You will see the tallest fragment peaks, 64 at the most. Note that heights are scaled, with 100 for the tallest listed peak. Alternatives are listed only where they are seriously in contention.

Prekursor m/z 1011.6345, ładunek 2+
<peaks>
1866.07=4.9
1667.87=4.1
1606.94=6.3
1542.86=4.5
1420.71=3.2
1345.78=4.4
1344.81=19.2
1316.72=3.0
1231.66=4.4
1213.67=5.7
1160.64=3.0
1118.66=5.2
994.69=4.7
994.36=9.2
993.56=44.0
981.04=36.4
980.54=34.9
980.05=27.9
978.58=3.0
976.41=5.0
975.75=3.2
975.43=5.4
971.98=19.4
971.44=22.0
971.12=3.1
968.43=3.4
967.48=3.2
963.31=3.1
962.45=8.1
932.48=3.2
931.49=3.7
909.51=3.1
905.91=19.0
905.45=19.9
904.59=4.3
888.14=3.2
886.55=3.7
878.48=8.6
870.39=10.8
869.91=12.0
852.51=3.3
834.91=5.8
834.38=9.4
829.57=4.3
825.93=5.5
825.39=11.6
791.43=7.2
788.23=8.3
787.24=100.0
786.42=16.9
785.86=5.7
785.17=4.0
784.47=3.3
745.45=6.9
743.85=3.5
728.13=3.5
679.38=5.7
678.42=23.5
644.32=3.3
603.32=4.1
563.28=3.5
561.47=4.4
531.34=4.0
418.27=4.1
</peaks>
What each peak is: 678.42 [y6], 1344.81 [b10], 679.38 [y6 13C], 1345.78 [b10 13C], 603.32 [b3], 563.28 [y5-18], 1316.72 [a10]
Interpretation: [TMTpro]-AQVSTLLTLLPPPVLR
Certainty: 90%
Mods: a TMTpro tag on the N-terminus; Formula: C88[13C]7H165N21[15N]2O24; Calculated mass: 2021.2573 Da; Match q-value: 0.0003; Source protein: Trafficking protein particle complex subunit 14 (TRAPPC14, Q8WVR3); Taxon: Homo sapiens; Stretches of unproven order: A1-V3, S4-L10, P11-R16

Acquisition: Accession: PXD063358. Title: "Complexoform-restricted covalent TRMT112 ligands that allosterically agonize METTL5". The sample comes from Homo sapiens. Sample conditions: strain: Ramos; material: cells; extract: streptavidin enrichment of probe-labelled proteins (protein-directed ABPP); method: TMT multiplex, MS3, Orbitrap; multiplexed conditions: DMSO or competitors FWG-1A, FWG-1B, FWG-2A, FWG-2B (50 µM, 3 h) followed by alkyne probes FWG-3A, FWG-3B, FWG-4A, FWG-4B (10 µM, 1 h); fraction: 03. The protease here was trypsin. These are CID spectra. Fragment masses are of low resolution, good to about 0.5 m/z.